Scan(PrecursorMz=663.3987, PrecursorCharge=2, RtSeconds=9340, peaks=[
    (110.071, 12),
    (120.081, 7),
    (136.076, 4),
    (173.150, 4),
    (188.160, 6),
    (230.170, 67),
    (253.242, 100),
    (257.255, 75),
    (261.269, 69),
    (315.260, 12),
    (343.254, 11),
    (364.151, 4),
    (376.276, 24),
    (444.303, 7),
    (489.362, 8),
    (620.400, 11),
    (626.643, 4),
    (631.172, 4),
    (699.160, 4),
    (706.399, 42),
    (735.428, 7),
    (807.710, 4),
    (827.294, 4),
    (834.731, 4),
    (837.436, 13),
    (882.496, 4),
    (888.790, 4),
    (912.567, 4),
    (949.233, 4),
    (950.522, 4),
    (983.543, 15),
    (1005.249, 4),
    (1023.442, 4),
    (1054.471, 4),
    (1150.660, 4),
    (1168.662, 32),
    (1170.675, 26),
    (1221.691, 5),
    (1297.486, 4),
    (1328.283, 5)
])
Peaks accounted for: y1 at 376.276, y2 at 489.362, y3 at 620.400, y4 at 735.428, y5 at 882.496, y6 at 983.543, b1 at 343.254, b2 at 444.303, b4 at 706.399, b5 at 837.436, b6 at 950.522, a1 at 315.260, int TFD at 364.151, imm(F) at 120.081, whole tag at 230.170
Candidate: (tmt)-LTFDMIK(tmt), 99%
PTMs: a TMT 6/10/11-plex tag on the N-terminus and a TMT 6/10/11-plex tag on K7
Molecular formula: C56[13C]8H106N10[15N]2O15S
Theoretical neutral mass: 1324.7830 Da
Mass error: -0.1 ppm
Matched intensity: 38%
Backbone bonds with an ion: 6 of 6
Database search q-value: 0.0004
Precursor neutral mass: 1324.783 Da

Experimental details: This one is from Mytilus galloprovincialis. Sample conditions: run type: fraction series; material: gills; mixed conditions: control, solvent control (acetone) and TDCPP 10 µg/L at 7 and 28 days; extract: high pH reversed-phase peptide fraction; fraction: fraction 7. Enzyme: trypsin. Analysis was carried out on LTQ Orbitrap Elite.